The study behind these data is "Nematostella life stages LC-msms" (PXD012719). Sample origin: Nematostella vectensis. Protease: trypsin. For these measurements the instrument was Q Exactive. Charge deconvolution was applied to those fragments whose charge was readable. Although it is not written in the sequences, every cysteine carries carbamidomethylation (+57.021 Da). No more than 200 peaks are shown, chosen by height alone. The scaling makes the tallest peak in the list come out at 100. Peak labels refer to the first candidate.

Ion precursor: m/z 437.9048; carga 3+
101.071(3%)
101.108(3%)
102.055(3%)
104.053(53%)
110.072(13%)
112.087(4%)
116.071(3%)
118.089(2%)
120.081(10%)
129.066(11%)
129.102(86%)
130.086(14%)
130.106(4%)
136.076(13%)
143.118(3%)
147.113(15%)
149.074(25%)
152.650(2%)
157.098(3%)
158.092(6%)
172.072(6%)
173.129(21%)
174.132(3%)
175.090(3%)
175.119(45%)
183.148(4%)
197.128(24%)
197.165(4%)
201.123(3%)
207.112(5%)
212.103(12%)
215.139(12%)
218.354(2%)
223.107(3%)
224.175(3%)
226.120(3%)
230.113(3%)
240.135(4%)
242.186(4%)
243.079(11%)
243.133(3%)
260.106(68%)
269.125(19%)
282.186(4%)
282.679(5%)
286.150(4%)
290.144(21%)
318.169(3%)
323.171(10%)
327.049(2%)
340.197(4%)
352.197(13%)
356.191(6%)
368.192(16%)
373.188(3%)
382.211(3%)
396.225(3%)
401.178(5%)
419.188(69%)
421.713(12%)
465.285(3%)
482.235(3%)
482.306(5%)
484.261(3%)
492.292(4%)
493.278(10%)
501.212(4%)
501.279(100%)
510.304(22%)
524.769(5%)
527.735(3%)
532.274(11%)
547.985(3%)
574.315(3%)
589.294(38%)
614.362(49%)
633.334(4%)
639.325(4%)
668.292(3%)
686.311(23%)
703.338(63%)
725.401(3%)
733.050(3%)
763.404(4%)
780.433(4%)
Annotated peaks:
101.108 a1
102.055 imm. E
112.087 imm. R-NH3
158.092 y1-NH3
175.119 y1
224.175 b2-H2O
242.186 b2
269.125 internal PNG
290.144 y2
368.192 internal PNGV
382.211 b8-NH3^2
401.178 y3-H2O
419.188 y3
482.235 internal PNGVN
482.306 a5
492.292 b5-H2O
493.278 b5-NH3
510.304 b5
532.274 y4
589.294 y5
686.311 y6-NH3
703.338 y6
763.404 b8-NH3
780.433 b8
Plausible peptides:
1. KIPNGVNGIEDR (prob. 99%)
Elemental formula: C55H94N18O19 | Monoisotopic mass: 1310.6943 Da | Matched intensity: 35% | Backbone bonds with an ion: 8 of 11 | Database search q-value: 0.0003 | Protein: dihydropyrimidinase (NEMVEDRAFT_v1g161336, A7RPQ7) | Measured neutral mass: 1310.693 Da | Order taken from the database: K1-I2, P3-G5